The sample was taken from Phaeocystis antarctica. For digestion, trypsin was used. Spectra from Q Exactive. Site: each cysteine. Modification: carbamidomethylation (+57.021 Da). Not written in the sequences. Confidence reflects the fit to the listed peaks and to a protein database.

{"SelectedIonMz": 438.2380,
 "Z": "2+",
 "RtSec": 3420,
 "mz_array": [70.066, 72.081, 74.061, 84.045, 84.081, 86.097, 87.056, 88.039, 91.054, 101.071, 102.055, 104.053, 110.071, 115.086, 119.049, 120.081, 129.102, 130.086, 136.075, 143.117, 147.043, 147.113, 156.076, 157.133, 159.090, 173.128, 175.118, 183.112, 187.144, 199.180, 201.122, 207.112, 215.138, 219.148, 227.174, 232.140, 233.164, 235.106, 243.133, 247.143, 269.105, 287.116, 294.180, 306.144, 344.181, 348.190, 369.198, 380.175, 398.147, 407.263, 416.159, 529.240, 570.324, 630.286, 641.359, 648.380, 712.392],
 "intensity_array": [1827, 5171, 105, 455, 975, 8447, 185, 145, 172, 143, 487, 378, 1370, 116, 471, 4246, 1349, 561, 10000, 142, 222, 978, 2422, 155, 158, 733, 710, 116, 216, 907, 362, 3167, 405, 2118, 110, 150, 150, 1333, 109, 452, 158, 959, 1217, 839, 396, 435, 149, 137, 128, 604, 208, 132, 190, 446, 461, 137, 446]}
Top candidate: YAAYLFK, probability 0.99
Mods: none; Elemental formula: C45H62N8O10; Theoretical neutral mass: 874.4589 Da; Error: +2.9 ppm; Matched intensity: 60%; Species: Phaeocystis antarctica; Precursor neutral mass: 874.461 Da; Order not shown by the fragments: none
Explained peaks: 84.081: immonium K-NH3, 86.097: immonium L/I, 120.081: immonium F, 129.102: y1-H2O, 130.086: y1-NH3, 136.075: immonium Y, 147.113: y1, 207.112: a2, 235.106: b2, 294.180: y2, 306.144: b3, 348.190: y6-NH3^2+, 407.263: y3, 570.324: y4, 641.359: y5, 712.392: y6